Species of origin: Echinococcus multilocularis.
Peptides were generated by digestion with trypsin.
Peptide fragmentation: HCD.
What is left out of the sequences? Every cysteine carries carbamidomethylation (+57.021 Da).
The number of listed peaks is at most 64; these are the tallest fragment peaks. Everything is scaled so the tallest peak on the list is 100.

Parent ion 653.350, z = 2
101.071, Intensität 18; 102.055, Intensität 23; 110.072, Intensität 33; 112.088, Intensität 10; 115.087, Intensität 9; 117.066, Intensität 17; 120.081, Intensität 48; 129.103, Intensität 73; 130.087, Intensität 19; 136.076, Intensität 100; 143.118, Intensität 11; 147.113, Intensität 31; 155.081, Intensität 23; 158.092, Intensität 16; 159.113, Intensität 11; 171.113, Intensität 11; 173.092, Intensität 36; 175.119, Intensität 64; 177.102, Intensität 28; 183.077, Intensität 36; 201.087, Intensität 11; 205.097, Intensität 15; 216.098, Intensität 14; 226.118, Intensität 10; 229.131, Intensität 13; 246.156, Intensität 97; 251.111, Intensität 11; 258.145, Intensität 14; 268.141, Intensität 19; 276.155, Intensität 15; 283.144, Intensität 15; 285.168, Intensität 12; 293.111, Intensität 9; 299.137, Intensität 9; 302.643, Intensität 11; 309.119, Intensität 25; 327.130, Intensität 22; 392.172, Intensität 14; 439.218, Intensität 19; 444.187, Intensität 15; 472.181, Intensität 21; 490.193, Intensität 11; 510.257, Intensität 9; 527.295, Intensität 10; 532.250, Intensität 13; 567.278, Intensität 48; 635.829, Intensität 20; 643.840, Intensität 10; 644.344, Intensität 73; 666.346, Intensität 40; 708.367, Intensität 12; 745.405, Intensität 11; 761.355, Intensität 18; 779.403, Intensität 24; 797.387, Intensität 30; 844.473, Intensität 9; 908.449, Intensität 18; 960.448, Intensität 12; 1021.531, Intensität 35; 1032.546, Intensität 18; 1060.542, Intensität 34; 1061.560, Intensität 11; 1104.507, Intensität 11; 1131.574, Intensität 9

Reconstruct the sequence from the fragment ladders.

Given a precursor m/z of 653.350 and a charge of 2+, the neutral mass equals 1304.685 Da.

Reading from the C-terminal end, the y series starts at water plus a proton (19.018):
y1 175.119: +156.101 = R
y2 246.156: +71.037 = A
y(n) 708.367: +462.211 = a gap of unknown composition
y(n) 779.403: +71.036 = A
y(n) 908.449: +129.046 = E
y(n) 1021.531: +113.082 = L/I
Remainder from the last y ion to MH+: 284.16 = a gap that may be Q + R (this step gives no order)

b series from the N-terminal end, starting value H+ (1.007):
b2 285.168: +284.161 = a gap that may be Q + R (this step gives no order)
b4 527.295: +242.127 = a gap that may be E + L/I, or K + N (this step gives no order)
b6 745.405: +218.110 = a gap that may be A + F (this step gives no order)
b7 844.473: +99.068 = V
b9 1060.542: +216.069 = a gap that may be D + T, or E + S (this step gives no order)
b10 1131.574: +71.032 = A
Step from the last b ion to MH+ less water: 156.11 = R

Joining the ladders at b 745.405 and y 708.367: 147.07 = F

Combined: {284.161}LEAFV{216.069}AR. These steps give only the mass of each gap. Leu and Ile weigh the same, so both are written L.

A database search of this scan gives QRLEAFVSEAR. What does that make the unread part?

284.161 Da is QR, whose residues add up to 284.160.
216.069 Da is SE, whose residues add up to 216.075.
Calculated mass 1304.684 Da; observed 1304.685 Da.

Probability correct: 99%
Explained peaks:
| m/z | ion |
|---|---|
| 101.071 | a1 |
| 102.055 | E immonium |
| 112.088 | R-NH3 immonium |
| 120.081 | F immonium |
| 158.092 | y1-NH3 |
| 175.119 | y1 |
| 229.131 | y2-NH3 |
| 246.156 | y2 |
| 268.141 | b2-NH3 |
| 285.168 | b2 |
| 527.295 | b4 |
| 644.344 | prec-H2O++ |
| 708.367 | y6 |
| 745.405 | b6 |
| 779.403 | y7 |
| 844.473 | b7 |
| 908.449 | y8 |
| 1021.531 | y9 |
| 1032.546 | a9 |
| 1060.542 | b9 |
| 1131.574 | b10 |
Likely interfering peptide: EAGSYMVGAYEK, charge 2, m/z 652.80; its peaks: y1 147.113, b2 201.087, y2 276.155, y3 439.218, y4 510.257, y5 567.278, y6 666.346, y7 797.387, y8 960.448, y10 1104.507